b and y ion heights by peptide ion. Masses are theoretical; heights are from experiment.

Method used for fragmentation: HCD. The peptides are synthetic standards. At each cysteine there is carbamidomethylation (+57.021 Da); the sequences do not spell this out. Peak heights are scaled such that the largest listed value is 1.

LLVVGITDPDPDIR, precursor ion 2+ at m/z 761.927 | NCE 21
(175.119; 0.060) (y1+);
(227.175; 0.630) (b2+);
(288.203; 0.280) (y2+);
(326.244; 1.000) (b3+);
(425.312; 0.480) (b4+);
(482.334; 0.430) (b5+);
(500.283; 0.400) (y4+);
(521.264; 0.010) (y9++);
(549.775; 0.030) (y10++);
(595.418; 0.660) (b6+);
(599.309; 0.480) (y11++);
(615.310; 0.020) (y5+);
(648.843; 0.440) (y12++);
(696.465; 0.200) (b7+);
(705.385; 0.040) (y13++);
(712.362; 0.940) (y6+);
(811.492; 0.320) (b8+);
(827.389; 0.400) (y7+);
(928.437; 0.900) (y8+);
(1023.572; 0.070) (b10+);
(1041.521; 0.200) (y9+);
(1098.543; 0.800) (y10+);
(1197.611; 0.320) (y11+);
(1235.652; 0.040) (b12+);
(1296.679; 0.080) (y12+);
(1348.736; 0.020) (b13+)

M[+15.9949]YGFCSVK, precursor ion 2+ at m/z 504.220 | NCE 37
(147.113; 0.870) (y1+);
(246.181; 0.340) (y2+);
(311.106; 0.270) (b2+);
(320.660; 0.020) (y5++);
(333.213; 0.540) (y3+);
(493.244; 0.720) (y4+);
(515.196; 0.060) (b4+);
(640.312; 0.380) (y5+);
(697.334; 1.000) (y6+);
(860.397; 0.250) (y7+)

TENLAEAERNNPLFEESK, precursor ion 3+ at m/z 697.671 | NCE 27
(147.113; 0.030) (y1+);
(231.098; 0.380) (b2+);
(234.145; 0.100) (y2+);
(345.140; 0.240) (b3+);
(363.187; 0.040) (y3+);
(425.221; 0.030) (y7++);
(458.225; 0.070) (b4+);
(492.230; 0.060) (y4+);
(529.262; 0.020) (b5+);
(617.315; 0.040) (y10++);
(621.789; 0.020) (b11++);
(639.298; 0.090) (y5+);
(658.304; 0.020) (b6+);
(681.836; 0.050) (y11++);
(717.355; 0.220) (y12++);
(752.383; 0.020) (y6+);
(781.876; 0.390) (y13++);
(817.394; 0.990) (y14++);
(849.435; 0.110) (y7+);
(873.936; 0.310) (y15++);
(930.958; 1.000) (y16++);
(995.479; 0.070) (y17++);
(1242.571; 0.020) (b11+)

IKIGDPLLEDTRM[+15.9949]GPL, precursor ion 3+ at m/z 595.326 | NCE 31
(132.102; 0.140) (y1+);
(229.155; 0.370) (y2+);
(242.186; 0.160) (b2+);
(286.176; 0.080) (y3+);
(312.689; 0.130) (b6++);
(355.270; 0.020) (b3+);
(369.231; 0.090) (b7++);
(412.292; 0.030) (b4+);
(425.773; 0.130) (b8++);
(433.212; 0.060) (y4+);
(490.295; 0.030) (b9++);
(524.261; 0.060) (y9++);
(527.319; 0.210) (b5+);
(589.313; 0.150) (y5+);
(624.372; 0.390) (b6+);
(629.329; 0.080) (y11++);
(676.383; 0.030) (b12++);
(690.360; 0.330) (y6+);
(737.456; 1.000) (b7+);
(778.411; 0.350) (b14++);
(805.387; 0.530) (y7+);
(835.943; 0.040) (y15++);
(850.540; 0.160) (b8+);
(934.430; 0.630) (y8+);
(1047.514; 0.250) (y9+)

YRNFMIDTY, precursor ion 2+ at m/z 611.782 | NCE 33
(182.081; 0.630) (y1+);
(283.129; 0.390) (y2+);
(291.145; 0.020) (b4++);
(320.172; 0.070) (b2+);
(356.665; 0.020) (b5++);
(398.156; 0.020) (y3+);
(434.215; 0.070) (b3+);
(470.721; 0.010) (b7++);
(521.245; 0.020) (b8++);
(581.283; 0.280) (b4+);
(712.324; 0.840) (b5+);
(825.408; 0.390) (b6+);
(940.435; 1.000) (b7+);
(1041.482; 0.120) (b8+)

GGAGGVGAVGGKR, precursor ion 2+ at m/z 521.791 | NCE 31
(175.119; 0.050) (y1+);
(186.087; 0.100) (b3+);
(243.109; 0.140) (b4+);
(300.130; 0.160) (b5+);
(322.696; 0.070) (y7++);
(399.199; 0.130) (b6+);
(400.741; 0.210) (y9++);
(417.257; 0.160) (y4+);
(429.251; 0.360) (y10++);
(464.770; 0.190) (y11++);
(493.281; 0.140) (y12++);
(516.325; 0.170) (y5+);
(527.257; 0.070) (b8+);
(587.362; 0.140) (y6+);
(644.384; 1.000) (y7+);
(743.452; 0.120) (y8+);
(800.474; 0.130) (y9+);
(857.495; 0.110) (y10+)

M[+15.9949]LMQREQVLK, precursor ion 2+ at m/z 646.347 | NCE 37
(147.113; 1.000) (y1+);
(260.197; 0.610) (y2+);
(261.127; 0.320) (b2+);
(359.265; 0.080) (y3+);
(392.167; 0.140) (b3+);
(403.188; 0.080) (b6++);
(467.218; 0.360) (b7++);
(487.324; 0.050) (y4+);
(516.287; 0.060) (y8++);
(572.829; 0.120) (y9++);
(616.366; 0.020) (y5+);
(676.327; 0.040) (b5+);
(772.468; 0.100) (y6+);
(805.370; 0.220) (b6+);
(900.526; 0.190) (y7+);
(933.428; 0.420) (b7+);
(1031.567; 0.500) (y8+);
(1144.651; 0.080) (y9+);
(1145.581; 0.110) (b9+)

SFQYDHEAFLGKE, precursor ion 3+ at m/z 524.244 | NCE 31
(148.060; 1.000) (y1+);
(235.108; 0.738) (b2+);
(276.155; 0.377) (y2+);
(333.177; 0.787) (y3+);
(363.166; 0.164) (b3+);
(446.261; 0.492) (y4+);
(465.738; 0.344) (y8++);
(523.251; 0.312) (y9++);
(593.329; 0.246) (y5+);
(604.783; 0.902) (y10++);
(664.366; 0.229) (y6+);
(668.812; 0.639) (y11++);
(742.346; 0.197) (y12++);
(793.409; 0.180) (y7+);
(1045.495; 0.148) (y9+)

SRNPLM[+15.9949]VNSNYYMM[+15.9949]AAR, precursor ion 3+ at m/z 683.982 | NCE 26
(175.119; 0.700) (y1+);
(244.140; 0.040) (b2+);
(284.664; 0.050) (b5++);
(298.138; 0.070) (y5++);
(317.193; 0.080) (y3+);
(358.183; 0.470) (b3+);
(379.670; 0.130) (y6++);
(407.716; 0.140) (b7++);
(461.202; 0.140) (y7++);
(464.229; 0.310) (y4+);
(464.737; 0.150) (b8++);
(508.253; 0.330) (b9++);
(565.275; 0.080) (b10++);
(568.320; 0.320) (b5+);
(595.269; 0.750) (y5+);
(618.760; 0.060) (y10++);
(646.806; 0.500) (b11++);
(715.356; 0.720) (b6+);
(758.332; 1.000) (y6+);
(814.424; 0.320) (b7+);
(867.376; 0.130) (b14++);
(902.894; 0.070) (b15++);
(921.396; 0.420) (y7+);
(928.467; 0.260) (b8+);
(1015.499; 0.060) (b9+);
(1035.439; 0.140) (y8+);
(1122.471; 0.220) (y9+);
(1129.542; 0.150) (b10+);
(1236.514; 0.170) (y10+)

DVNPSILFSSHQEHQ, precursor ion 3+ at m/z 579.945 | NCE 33
(147.076; 1.000) (y1+);
(215.103; 0.470) (b2+);
(284.135; 0.270) (y2+);
(329.146; 0.120) (b3+);
(339.651; 0.030) (y5++);
(413.178; 0.050) (y3+);
(426.683; 0.080) (y7++);
(500.218; 0.160) (y8++);
(541.237; 0.060) (y4+);
(556.760; 0.210) (y9++);
(613.302; 0.070) (y10++);
(656.818; 0.130) (y11++);
(663.328; 0.050) (b12++);
(678.295; 0.080) (y5+);
(705.344; 0.340) (y12++);
(739.398; 0.050) (b7+);
(762.365; 0.110) (y13++);
(765.327; 0.100) (y6+);
(852.359; 0.200) (y7+);
(999.428; 0.200) (y8+);
(1112.512; 0.160) (y9+);
(1225.596; 0.040) (y10+)

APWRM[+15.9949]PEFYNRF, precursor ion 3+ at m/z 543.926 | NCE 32
(166.086; 0.128) (y1+);
(169.097; 0.115) (b2+);
(256.142; 0.103) (b4++);
(300.150; 0.038) (y4++);
(322.187; 0.026) (y2+);
(329.660; 0.090) (b5++);
(373.685; 0.026) (y5++);
(436.230; 0.192) (y3+);
(442.708; 0.064) (b7++);
(486.732; 0.051) (y7++);
(511.278; 0.051) (b4+);
(516.242; 0.013) (b8++);
(599.294; 0.513) (y4+);
(638.301; 0.269) (y9++);
(658.313; 0.154) (b5+);
(731.340; 1.000) (y10++);
(746.362; 0.808) (y5+);
(779.867; 0.308) (y11++);
(875.405; 0.103) (y6+);
(884.408; 0.038) (b7+);
(972.457; 0.218) (y7+);
(1119.493; 0.026) (y8+)